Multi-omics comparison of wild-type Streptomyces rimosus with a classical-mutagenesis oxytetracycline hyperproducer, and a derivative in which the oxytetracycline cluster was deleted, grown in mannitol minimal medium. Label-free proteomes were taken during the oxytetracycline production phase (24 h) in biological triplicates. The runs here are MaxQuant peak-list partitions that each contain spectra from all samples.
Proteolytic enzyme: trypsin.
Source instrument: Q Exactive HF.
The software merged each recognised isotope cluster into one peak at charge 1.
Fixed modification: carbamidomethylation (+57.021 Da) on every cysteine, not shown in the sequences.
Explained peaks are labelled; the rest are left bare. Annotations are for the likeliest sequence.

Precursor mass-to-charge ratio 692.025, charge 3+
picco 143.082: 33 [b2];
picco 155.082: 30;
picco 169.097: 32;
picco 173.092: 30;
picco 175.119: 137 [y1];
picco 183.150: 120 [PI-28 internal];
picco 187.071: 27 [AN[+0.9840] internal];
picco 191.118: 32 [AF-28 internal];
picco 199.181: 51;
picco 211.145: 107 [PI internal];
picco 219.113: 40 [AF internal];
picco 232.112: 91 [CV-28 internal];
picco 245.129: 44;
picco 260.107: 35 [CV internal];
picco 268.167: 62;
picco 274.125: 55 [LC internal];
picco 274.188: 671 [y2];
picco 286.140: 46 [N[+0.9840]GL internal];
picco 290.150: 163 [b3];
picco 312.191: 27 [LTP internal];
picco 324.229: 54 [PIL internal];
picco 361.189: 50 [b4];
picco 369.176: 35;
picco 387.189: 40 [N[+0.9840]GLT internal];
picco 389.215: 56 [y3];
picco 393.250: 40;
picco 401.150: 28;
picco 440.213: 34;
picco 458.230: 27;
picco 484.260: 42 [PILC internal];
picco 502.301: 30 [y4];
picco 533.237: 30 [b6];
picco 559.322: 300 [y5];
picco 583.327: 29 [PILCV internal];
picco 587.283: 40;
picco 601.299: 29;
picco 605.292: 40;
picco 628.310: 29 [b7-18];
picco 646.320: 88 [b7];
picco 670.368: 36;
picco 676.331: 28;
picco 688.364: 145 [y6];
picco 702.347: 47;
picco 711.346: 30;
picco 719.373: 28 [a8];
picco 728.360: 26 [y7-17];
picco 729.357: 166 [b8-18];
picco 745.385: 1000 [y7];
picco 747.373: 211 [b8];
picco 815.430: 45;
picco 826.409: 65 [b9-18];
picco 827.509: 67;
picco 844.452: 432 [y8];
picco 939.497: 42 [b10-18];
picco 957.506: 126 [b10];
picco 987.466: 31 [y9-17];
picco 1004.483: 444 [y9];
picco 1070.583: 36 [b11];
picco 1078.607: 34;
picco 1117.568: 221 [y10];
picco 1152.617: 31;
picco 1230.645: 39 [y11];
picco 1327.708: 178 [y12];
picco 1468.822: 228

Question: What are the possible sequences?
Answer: AAFAN[+0.9840]GLTPILCVGEGLDVR
Match confidence: 0.98